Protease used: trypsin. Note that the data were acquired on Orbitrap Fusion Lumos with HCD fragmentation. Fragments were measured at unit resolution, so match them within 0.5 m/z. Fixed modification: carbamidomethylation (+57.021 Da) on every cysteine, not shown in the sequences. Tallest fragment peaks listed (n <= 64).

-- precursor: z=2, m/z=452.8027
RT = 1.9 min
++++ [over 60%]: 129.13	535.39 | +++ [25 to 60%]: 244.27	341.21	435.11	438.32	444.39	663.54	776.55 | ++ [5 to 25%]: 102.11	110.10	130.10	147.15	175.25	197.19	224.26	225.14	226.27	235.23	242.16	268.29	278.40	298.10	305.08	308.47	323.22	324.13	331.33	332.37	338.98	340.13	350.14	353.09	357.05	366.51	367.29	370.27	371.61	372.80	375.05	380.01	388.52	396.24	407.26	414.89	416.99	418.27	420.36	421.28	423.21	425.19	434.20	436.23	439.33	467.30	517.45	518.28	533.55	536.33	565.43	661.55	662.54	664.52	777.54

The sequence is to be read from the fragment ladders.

In neutral form, the 2+ precursor at m/z 452.8027 has a mass of 903.591 Da.

From the C-terminus, the y series, with water plus one proton (19.018) as its origin:
y1 147.15: +128.13 = K/Q
y2 244.27: +97.12 = P
y3 341.21: +96.94 = P
y4 438.32: +97.11 = P
y5 535.39: +97.07 = P
y6 663.54: +128.15 = K/Q
y7 776.55: +113.01 = L/I
Gap from the last y ion to MH+: 128.05 = K/Q

From the N-terminus, the b series, with one proton (1.007) as its origin:
b2 242.16: +241.15 = possibly K/Q + L/I (order not shown)
b3 370.27: +128.11 = K/Q
b4 467.30: +97.03 = P
b6 661.55: +194.25 = possibly G + H, or P + P (order not shown)
(MH+ - H2O) less the final b ion: 225.04 = possibly K/Q + P (order not shown)

The matching peptide is KLKPPPPK; 903.591 Da is its calculated mass. Telling L from I or K from Q takes more than these masses.

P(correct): 99%
Peak identities: 129.13: y1-H2O, 535.39: y5, 438.32: y4, 341.21: y3, 244.27: y2, 663.54: y6, 776.55: y7, 370.27: b3, 323.22: y3-H2O, 242.16: b2, 332.37: y6^2+, 536.33: y5 M+1, 664.52: y6 M+1, 147.15: y1, 467.30: b4, 226.27: y2-H2O, 661.55: b6, 224.26: b2-H2O, 439.33: y4 M+1, 268.29: y5^2+, 777.54: y7 M+1